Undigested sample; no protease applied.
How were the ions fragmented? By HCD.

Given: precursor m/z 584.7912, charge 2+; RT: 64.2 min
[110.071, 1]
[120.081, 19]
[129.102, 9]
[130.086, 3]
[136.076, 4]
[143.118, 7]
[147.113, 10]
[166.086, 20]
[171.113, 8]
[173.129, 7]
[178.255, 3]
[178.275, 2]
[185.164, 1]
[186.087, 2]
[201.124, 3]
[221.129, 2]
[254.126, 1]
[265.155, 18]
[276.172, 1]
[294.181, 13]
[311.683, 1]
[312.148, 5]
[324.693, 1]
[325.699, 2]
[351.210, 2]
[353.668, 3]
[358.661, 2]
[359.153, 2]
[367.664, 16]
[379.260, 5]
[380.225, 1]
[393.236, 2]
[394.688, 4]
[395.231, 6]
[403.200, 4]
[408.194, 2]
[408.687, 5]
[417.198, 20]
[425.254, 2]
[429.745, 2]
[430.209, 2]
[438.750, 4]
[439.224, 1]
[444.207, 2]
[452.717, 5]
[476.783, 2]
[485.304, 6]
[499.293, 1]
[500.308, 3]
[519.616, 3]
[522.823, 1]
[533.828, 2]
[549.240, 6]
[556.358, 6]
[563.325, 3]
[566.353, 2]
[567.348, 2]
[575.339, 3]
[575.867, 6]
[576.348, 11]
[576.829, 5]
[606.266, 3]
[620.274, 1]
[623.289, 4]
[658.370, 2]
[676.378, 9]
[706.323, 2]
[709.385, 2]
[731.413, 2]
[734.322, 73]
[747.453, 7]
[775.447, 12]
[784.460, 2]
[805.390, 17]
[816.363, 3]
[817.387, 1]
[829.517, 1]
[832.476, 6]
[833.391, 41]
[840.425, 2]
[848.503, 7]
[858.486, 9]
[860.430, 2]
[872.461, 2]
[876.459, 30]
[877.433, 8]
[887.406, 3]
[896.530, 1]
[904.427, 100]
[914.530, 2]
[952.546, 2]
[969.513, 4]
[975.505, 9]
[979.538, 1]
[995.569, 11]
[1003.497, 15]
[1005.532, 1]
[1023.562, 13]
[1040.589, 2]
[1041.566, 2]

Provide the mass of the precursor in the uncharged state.
A neutral mass of 1167.568 Da follows from (m/z − 1.00728) × 2.

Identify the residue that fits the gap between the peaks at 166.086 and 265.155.
The distance between the peaks is 99.069, which fits the residue mass of valine (V), 99.068.

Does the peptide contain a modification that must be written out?
None.

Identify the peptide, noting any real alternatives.
#1 NRYDGQVAVF (99%)

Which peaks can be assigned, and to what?
904.427 is b8 | 734.322 is b6 | 833.391 is b7 | 166.086 is y1 | 417.198 is b7(2+) | 120.081 is immonium F | 265.155 is y2 | 367.664 is b6(2+) | 1003.497 is b9 | 975.505 is a9 | 171.113 is internal VA | 143.118 is internal VA-CO | 549.240 is b4 | 452.717 is b8(2+) | 408.687 is b7-NH3(2+) | 136.076 is immonium Y | 606.266 is b5 | 816.363 is b7-NH3 | 887.406 is b8-NH3 | 358.661 is b6-H2O(2+) | 186.087 is internal GQ | 408.194 is b7-H2O(2+) | 706.323 is a6 | 444.207 is b8-NH3(2+) | 359.153 is b6-NH3(2+) | 254.126 is b2-NH3

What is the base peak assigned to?
m/z 904.427 is b8: the first 8 residues (NRYDGQVA), charge 1+.

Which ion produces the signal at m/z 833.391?
m/z 833.391 is due to b7, that is, the first 7 residues (NRYDGQV), charge 1+.

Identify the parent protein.
Ubiquitin-like modifier-activating enzyme 1 (UBA1, P22314), residues 449 to 458.

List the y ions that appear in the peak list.
y1 and y2.